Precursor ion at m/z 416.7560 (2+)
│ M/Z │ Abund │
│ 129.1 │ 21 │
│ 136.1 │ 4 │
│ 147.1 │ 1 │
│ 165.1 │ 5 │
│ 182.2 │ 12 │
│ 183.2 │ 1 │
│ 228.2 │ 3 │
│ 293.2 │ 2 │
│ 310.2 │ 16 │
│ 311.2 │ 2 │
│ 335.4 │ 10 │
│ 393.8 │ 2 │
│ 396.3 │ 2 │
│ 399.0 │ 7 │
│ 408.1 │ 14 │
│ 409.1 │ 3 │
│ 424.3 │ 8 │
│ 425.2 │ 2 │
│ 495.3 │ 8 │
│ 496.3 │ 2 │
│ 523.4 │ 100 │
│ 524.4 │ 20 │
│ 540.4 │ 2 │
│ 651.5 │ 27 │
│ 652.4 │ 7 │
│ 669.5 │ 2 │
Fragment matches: 182.2 = y1 +Y, 310.2 = y2 +K, 424.3 = b4, 523.4 = b5 +V, 651.5 = b6 +K, 165.1 = y1-NH3, 129.1 = a1, 396.3 = a4, 495.3 = a5, 408.1 = prec-H2O++, 136.1 = Y immonium, 425.2 = b4 M+1, 524.4 = b5 M+1, 652.4 = b6 M+1
Peptide call: RGPLVKY, firm
Molecular formula: C39H65N11O9; Precursor mass error: +0.9 ppm; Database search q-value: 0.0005; Protein match: Galectin-3-binding protein (LGALS3BP, Q08380); Taxon: Homo sapiens; Neutral mass: 831.497 Da; Residues whose order the peaks leave open: R1-L4

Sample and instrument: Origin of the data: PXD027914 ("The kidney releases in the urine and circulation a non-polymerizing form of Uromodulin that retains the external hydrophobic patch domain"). The sample material stems from Homo sapiens. Recorded for this sample: method: Orbitrap Fusion Lumos, chymotrypsin digest, CID. Enzyme used for proteolysis: chymotrypsin. MS2 fragmentation method: CID. Fragments were measured at unit resolution, so match them within 0.5 m/z.